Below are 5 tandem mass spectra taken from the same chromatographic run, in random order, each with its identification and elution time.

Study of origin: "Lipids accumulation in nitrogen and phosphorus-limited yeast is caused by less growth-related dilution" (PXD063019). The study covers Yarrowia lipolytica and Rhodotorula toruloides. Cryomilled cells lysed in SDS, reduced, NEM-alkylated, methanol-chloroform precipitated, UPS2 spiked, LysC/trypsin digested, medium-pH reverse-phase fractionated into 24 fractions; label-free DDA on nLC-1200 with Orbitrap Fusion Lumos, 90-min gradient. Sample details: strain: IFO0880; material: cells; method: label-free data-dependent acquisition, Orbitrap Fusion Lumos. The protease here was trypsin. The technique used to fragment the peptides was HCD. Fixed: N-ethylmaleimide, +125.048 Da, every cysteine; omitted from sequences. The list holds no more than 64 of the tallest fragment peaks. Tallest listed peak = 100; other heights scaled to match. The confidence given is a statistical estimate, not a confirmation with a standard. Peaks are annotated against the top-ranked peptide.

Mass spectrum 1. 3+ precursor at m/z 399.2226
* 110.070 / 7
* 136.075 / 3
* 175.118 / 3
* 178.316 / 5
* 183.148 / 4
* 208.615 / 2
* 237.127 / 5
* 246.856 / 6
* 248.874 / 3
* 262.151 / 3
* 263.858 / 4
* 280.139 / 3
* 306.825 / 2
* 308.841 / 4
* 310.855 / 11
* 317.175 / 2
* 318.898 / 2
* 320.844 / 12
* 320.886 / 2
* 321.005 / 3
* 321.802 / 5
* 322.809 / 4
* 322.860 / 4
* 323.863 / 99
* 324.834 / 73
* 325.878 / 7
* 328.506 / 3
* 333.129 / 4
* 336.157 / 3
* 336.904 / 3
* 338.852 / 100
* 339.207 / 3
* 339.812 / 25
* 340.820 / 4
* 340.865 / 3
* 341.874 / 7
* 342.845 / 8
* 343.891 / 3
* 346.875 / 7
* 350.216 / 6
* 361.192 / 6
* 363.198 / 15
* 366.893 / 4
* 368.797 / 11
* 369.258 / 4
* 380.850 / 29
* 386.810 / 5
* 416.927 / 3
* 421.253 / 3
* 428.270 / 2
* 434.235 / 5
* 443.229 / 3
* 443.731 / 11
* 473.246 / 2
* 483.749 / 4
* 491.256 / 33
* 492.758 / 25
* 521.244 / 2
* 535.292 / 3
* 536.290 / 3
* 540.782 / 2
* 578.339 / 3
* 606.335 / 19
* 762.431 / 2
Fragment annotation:
175.118 y1
262.151 y2
363.198 y3
434.235 y4
491.256 y5
328.506 y11^3+
350.216 b3
421.253 b4
606.335 b7
762.431 b9
208.615 y4-18^2+
473.246 y5-18
237.127 y5-18^2+
578.339 a7
110.070 immonium H
Proposed sequence: LVHAAGGVGATSR
Estimated confidence: confident
RT: 18.5 min

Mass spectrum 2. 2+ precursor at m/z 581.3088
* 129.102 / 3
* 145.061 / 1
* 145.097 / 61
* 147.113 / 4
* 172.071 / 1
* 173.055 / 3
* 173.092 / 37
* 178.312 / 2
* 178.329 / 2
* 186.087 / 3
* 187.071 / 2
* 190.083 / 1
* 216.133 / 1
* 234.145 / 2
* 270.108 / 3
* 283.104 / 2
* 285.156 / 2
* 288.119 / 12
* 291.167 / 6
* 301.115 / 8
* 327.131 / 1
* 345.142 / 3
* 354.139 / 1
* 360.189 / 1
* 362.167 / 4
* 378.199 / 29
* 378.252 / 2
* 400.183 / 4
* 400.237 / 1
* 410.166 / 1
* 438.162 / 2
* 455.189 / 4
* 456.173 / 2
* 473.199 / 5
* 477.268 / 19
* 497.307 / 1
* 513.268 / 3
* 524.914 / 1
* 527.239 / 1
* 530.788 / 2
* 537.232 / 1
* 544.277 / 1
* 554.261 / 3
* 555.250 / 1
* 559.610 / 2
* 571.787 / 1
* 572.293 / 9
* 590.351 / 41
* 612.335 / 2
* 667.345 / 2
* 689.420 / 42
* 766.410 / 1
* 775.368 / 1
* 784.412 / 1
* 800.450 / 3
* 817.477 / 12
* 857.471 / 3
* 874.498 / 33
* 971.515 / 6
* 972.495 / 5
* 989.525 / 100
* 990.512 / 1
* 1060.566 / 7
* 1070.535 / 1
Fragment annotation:
147.113 y1
234.145 y2
291.167 y3
378.199 y4
477.268 y5
590.351 y6
689.420 y7
817.477 y8
874.498 y9
989.525 y10
1060.566 y11
530.788 y11^2+
173.092 b2
288.119 b3
345.142 b4
473.199 b5
129.102 y1-18
216.133 y2-18
360.189 y4-18
800.450 y8-17
400.237 y8-18^2+
857.471 y9-17
971.515 y10-18
972.495 y10-17
270.108 b3-18
327.131 b4-18
455.189 b5-18
456.173 b5-17
554.261 b6-18
667.345 b7-18
766.410 b8-18
145.097 a2
145.061 internal SG
173.055 internal DG
186.087 internal GQ
187.071 internal AD
285.156 internal GQV
301.115 internal DGQ
400.183 internal DGQV
Proposed sequence: TADGQVLVSGSK
Estimated confidence: confident
RT: 27.8 min

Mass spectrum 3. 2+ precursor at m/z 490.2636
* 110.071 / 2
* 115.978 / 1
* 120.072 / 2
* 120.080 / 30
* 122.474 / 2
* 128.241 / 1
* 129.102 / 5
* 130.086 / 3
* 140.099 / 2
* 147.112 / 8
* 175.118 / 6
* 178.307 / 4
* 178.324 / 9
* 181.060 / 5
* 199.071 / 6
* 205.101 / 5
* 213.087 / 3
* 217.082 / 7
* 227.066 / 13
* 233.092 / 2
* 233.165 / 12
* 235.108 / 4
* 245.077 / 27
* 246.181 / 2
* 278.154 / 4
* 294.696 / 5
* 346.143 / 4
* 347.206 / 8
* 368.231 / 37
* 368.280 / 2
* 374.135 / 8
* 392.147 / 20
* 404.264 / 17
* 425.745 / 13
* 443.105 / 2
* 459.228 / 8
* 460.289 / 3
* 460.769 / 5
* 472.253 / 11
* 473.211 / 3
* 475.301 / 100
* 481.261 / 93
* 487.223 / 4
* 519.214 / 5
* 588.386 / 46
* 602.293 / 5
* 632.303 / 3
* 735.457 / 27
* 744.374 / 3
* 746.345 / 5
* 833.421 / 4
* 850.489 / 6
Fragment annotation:
147.112 y1
404.264 y3
475.301 y4
588.386 y5
294.696 y5^2+
735.457 y6
368.231 y6^2+
850.489 y7
425.745 y7^2+
245.077 b2
392.147 b3
833.421 b7
129.102 y1-18
130.086 y1-17
227.066 b2-18
374.135 b3-18
487.223 b4-18
217.082 a2
481.261 prec-18^2+
120.080 immonium F
Proposed sequence: EDFIATRK
Estimated confidence: confident
RT: 25.1 min

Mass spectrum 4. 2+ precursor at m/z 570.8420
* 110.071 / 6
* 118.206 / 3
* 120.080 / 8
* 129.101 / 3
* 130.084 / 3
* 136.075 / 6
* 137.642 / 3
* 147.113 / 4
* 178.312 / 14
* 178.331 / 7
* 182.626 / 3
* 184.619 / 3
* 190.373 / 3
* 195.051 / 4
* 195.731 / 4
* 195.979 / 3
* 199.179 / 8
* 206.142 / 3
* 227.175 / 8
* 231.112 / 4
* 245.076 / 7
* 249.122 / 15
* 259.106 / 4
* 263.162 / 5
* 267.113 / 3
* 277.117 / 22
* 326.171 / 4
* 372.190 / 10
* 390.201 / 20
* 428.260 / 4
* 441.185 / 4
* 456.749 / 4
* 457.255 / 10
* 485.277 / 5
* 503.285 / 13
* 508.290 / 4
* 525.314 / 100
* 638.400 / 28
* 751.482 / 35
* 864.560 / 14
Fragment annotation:
428.260 y4
525.314 y5
263.162 y5^2+
638.400 y6
751.482 y7
864.560 y8
277.117 b2
390.201 b3
503.285 b4
508.290 y5-17
259.106 b2-18
372.190 b3-18
485.277 b4-18
249.122 a2
199.179 internal IL-28
227.175 internal IL
120.080 immonium F
Proposed sequence: EFILLPPGVR
Estimated confidence: confident
RT: 79.2 min

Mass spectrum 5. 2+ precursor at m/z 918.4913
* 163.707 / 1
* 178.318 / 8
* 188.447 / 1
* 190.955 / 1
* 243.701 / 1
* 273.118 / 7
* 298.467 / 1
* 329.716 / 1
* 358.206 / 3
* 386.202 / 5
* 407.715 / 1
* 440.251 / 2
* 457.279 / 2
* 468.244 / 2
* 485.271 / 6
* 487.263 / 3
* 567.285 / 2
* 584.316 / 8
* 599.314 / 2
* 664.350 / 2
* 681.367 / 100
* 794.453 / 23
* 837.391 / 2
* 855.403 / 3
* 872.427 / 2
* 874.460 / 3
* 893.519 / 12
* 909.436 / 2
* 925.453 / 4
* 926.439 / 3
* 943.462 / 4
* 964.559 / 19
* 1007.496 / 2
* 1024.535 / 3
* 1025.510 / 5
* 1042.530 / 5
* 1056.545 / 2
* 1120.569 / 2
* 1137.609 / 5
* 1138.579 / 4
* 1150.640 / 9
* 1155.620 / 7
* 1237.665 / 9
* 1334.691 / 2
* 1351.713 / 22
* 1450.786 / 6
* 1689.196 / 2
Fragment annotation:
487.263 y4
584.316 y5
681.367 y6
794.453 y7
893.519 y8
964.559 y9
1150.640 y10
1237.665 y11
1351.713 y12
1450.786 y13
273.118 b3
386.202 b4
485.271 b5
599.314 b6
872.427 b8
943.462 b9
1042.530 b10
1155.620 b11
567.285 y5-17
664.350 y6-17
1334.691 y12-17
468.244 b5-17
855.403 b8-17
925.453 b9-18
926.439 b9-17
1025.510 b10-17
1137.609 b11-18
1138.579 b11-17
358.206 a4
457.279 a5
Proposed sequence: TGNLVNSWAVLPPPSQR
Estimated confidence: confident
RT: 71.2 min